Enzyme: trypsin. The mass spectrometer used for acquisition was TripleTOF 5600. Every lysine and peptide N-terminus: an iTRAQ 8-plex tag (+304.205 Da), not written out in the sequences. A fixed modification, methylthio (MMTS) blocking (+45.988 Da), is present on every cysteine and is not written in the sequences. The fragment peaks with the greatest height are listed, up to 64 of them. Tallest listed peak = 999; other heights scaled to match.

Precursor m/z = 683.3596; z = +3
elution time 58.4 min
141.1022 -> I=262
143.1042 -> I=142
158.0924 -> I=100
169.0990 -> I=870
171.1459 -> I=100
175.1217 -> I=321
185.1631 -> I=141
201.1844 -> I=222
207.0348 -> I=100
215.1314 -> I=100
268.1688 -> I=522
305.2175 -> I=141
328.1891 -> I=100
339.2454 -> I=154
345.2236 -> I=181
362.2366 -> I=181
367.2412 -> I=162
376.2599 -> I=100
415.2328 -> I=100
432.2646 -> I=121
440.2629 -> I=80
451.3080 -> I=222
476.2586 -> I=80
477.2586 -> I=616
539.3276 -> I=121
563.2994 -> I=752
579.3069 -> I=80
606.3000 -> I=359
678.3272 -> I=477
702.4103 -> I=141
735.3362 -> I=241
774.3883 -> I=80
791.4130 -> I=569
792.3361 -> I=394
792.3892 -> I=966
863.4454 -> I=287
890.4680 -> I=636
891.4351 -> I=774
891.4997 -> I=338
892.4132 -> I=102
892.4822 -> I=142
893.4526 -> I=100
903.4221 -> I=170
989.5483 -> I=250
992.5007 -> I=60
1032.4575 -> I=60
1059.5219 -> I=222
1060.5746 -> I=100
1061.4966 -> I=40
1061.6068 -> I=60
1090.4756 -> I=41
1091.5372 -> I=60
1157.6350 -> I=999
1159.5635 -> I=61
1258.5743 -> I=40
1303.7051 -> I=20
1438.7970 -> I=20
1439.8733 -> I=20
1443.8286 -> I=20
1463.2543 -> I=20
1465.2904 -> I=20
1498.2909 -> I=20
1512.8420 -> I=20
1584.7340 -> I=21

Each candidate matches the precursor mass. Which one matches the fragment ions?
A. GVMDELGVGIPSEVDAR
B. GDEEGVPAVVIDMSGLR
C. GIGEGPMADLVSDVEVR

B: GDEEGVPAVVIDMSGLR.

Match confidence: very high
Peak annotations: 175.1217 is y1, 345.2236 is y3, 432.2646 is y4, 563.2994 is y5, 678.3272 is y6, 791.4130 is y7, 890.4680 is y8, 989.5483 is y9, 1060.5746 is y10, 1157.6350 is y11, 362.2366 is b1, 477.2586 is b2, 606.3000 is b3, 735.3362 is b4, 891.4351 is b6, 1059.5219 is b8, 158.0924 is y1-17, 415.2328 is y4-17, 774.3883 is y7-17, 863.4454 is a6, 141.1022 is internal PA-28, 169.0990 is internal PA, 328.1891 is internal VID